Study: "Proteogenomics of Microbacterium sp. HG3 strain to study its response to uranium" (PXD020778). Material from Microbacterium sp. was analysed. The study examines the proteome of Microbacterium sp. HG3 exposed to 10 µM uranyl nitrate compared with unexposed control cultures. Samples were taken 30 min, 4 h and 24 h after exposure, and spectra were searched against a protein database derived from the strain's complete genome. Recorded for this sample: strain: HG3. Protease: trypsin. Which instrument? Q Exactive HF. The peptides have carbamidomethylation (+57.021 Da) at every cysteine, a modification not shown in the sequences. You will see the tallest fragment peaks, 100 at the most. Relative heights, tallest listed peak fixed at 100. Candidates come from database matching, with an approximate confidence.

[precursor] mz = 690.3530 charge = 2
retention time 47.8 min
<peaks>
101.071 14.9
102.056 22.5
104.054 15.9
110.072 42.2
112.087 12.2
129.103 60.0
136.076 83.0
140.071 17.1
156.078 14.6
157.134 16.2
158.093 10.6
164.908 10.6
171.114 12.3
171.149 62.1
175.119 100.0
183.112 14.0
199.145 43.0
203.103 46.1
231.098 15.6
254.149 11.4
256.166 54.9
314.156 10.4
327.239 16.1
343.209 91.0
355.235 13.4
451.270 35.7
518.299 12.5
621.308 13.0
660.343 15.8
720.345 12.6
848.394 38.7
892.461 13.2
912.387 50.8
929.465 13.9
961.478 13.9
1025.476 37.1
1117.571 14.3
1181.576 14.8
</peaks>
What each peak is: 175.119 = y1, 343.209 = y3, 912.387 = y8, 1025.476 = y9, 1181.576 = y11, 199.145 = b2, 256.166 = b3, 355.235 = b4, 158.093 = y1-NH3, 848.394 = y8-CH4SO, 961.478 = y9-CH4SO, 1117.571 = y11-CH4SO, 171.149 = a2, 327.239 = a4, 171.114 = internal LG, 104.054 = immonium M, 112.087 = immonium R-NH3, 136.076 = immonium Y
Leading candidate: VVGVLGSM(+15.99)YDPAR [0.99]
Share of listed intensity explained: 62%
Bond coverage: 6 of 12
Order not shown by the fragments: G6-D10, P11-A12